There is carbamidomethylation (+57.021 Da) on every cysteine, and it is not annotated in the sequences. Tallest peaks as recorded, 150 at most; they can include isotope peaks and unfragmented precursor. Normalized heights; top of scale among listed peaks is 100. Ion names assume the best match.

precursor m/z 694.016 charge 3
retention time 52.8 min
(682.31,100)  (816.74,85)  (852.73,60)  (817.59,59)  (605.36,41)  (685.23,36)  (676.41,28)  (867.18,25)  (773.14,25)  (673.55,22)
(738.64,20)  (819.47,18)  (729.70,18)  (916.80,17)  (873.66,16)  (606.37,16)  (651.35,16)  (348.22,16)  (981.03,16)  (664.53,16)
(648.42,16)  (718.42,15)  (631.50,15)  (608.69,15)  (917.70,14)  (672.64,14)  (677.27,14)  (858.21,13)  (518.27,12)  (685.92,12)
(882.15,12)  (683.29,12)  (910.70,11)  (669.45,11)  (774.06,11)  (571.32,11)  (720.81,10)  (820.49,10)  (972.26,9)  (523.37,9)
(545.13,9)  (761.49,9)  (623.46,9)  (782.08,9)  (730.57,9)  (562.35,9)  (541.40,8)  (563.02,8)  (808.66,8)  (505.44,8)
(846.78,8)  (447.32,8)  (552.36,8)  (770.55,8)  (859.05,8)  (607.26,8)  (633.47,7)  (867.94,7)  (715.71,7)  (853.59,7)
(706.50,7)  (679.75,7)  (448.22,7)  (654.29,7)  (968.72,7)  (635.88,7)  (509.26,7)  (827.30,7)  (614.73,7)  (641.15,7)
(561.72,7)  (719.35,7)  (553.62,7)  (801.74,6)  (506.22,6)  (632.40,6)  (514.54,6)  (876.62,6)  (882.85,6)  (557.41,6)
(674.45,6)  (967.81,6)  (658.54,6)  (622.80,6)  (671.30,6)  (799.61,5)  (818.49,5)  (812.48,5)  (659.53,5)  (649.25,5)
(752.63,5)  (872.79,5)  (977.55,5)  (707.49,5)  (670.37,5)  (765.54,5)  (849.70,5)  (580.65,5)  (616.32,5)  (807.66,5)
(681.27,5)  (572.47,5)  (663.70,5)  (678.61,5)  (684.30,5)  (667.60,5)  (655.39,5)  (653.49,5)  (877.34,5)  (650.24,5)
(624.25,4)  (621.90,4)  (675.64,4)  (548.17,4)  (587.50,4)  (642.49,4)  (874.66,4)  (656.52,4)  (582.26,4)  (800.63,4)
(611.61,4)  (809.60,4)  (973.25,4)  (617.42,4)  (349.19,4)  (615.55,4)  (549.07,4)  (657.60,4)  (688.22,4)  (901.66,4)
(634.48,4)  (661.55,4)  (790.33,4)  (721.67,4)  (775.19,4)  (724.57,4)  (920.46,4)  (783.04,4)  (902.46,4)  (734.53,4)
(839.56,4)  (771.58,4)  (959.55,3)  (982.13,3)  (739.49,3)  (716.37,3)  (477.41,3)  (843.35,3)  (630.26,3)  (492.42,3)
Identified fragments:
ion	m/z
y3	348.22
y4	447.32
y5	518.27
b5-H2O	523.37
b5	541.40
y6	605.36
y6 M+1	606.37
b12^2+	631.50
b6-H2O	651.35
b6	669.45
b6 M+1	670.37
b13^2+	682.31
y7	718.42
y7 M+1	719.35
b14^2+	738.64
b15^2+	782.08
y8	819.47
y8 M+1	820.49
b17^2+	867.18
b18^2+ or y18-H2O^2+	910.70
y10	977.55
Matches:
#1 NKANIQFGDN(deam)GTTISAVSNK 95%
Chemical formula: C87H142N26O33 | Calculated mass: 2079.0233 Da | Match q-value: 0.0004 | From protein: Lysosome membrane protein 2 (SCARB2, Q14108) | Protein's organism: Homo sapiens | Precursor neutral mass: 2079.026 Da | Order not fixed by the main ion series: N1-I5, F7-N10, G11-T12, S18-K20

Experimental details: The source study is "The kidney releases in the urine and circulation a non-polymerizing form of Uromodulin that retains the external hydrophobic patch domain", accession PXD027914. The sample analysed here came from Homo sapiens. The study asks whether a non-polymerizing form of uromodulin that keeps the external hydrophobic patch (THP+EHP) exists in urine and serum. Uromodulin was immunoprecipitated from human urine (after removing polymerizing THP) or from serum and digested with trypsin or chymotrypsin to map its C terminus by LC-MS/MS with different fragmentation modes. Recorded for this sample: method: Orbitrap Fusion Lumos, trypsin digest, CID. The proteins underwent trypsin digestion. Fragment ions were generated by CID. Fragment m/z values are accurate only to about 0.5.